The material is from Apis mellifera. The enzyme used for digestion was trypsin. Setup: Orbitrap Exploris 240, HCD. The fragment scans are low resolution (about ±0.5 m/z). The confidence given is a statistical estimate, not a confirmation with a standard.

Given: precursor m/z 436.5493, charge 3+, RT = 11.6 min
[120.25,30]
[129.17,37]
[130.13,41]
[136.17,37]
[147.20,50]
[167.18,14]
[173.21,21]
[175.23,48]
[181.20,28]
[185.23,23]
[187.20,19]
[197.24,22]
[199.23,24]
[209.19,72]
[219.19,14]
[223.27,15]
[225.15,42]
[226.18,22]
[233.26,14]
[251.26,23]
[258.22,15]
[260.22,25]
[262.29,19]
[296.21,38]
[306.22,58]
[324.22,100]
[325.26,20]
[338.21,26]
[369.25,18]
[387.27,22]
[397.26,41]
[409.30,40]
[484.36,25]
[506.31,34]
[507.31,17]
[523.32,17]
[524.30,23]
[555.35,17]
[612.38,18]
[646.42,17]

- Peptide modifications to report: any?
  Nope.

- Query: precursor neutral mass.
  That works out to 1306.626 Da: (m/z − 1.00728) × 3.

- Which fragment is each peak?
  129.17 = y1-H2O | 147.20 = y1 | 181.20 = a2 | 199.23 = y3²⁺ | 209.19 = b2 | 219.19 = b4²⁺ | 260.22 = y2 | 296.21 = a3 | 306.22 = b3-H2O | 324.22 = b3 | 397.26 = y3 | 484.36 = y4 | 506.31 = b5-H2O | 524.30 = b5 | 555.35 = y5

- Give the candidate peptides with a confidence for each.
  HADLSQTASHLQ 99%